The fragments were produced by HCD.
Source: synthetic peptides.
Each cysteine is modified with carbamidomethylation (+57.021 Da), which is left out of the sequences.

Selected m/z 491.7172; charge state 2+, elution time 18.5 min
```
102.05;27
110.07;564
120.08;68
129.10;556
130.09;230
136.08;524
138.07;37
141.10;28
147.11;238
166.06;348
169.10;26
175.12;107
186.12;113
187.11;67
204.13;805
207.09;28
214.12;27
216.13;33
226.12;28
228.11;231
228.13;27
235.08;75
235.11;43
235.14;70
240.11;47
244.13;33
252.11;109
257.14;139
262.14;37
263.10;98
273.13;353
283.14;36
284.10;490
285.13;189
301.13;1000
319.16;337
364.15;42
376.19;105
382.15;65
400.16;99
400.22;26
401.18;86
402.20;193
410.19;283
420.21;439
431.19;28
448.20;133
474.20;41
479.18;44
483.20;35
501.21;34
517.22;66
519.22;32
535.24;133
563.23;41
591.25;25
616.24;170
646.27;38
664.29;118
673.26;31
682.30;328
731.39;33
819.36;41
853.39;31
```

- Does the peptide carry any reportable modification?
  Nope.

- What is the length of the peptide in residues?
  Length: 8 residues.

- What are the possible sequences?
  YHFDTDGK
Match confidence: 0.99

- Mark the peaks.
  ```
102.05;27 ?
110.07;564 imm. H
120.08;68 imm. F
129.10;556 y1-H2O
130.09;230 y1-NH3
136.08;524 imm. Y
138.07;37 ?
141.10;28 ?
147.11;238 y1
166.06;348 ?
169.10;26 ?
175.12;107 ?
186.12;113 y2-H2O
187.11;67 y2-NH3
204.13;805 y2
207.09;28 ?
214.12;27 ?
216.13;33 ?
226.12;28 ?
228.11;231 ?
228.13;27 ?
235.08;75 ?
235.11;43 int(FD-CO)
235.14;70 ?
240.11;47 ?
244.13;33 ?
252.11;109 ?
257.14;139 int(HF-CO)
262.14;37 ?
263.10;98 int(FD)
273.13;353 a2
283.14;36 ?
284.10;490 ?
285.13;189 int(HF)
301.13;1000 b2
319.16;337 y3
364.15;42 int(FDT)
376.19;105 ?
382.15;65 ?
400.16;99 int(HFD)
400.22;26 ?
401.18;86 y7-H2O++
402.20;193 y4-H2O
410.19;283 y7++
420.21;439 y4
431.19;28 ?
448.20;133 b3
474.20;41 ?
479.18;44 int(FDTD)
483.20;35 precursor-NH3++
501.21;34 int(HFDT)
517.22;66 y5-H2O
519.22;32 ?
535.24;133 y5
563.23;41 b4
591.25;25 ?
616.24;170 ?
646.27;38 ?
664.29;118 y6-H2O
673.26;31 ?
682.30;328 y6
731.39;33 ?
819.36;41 y7
853.39;31 ?
```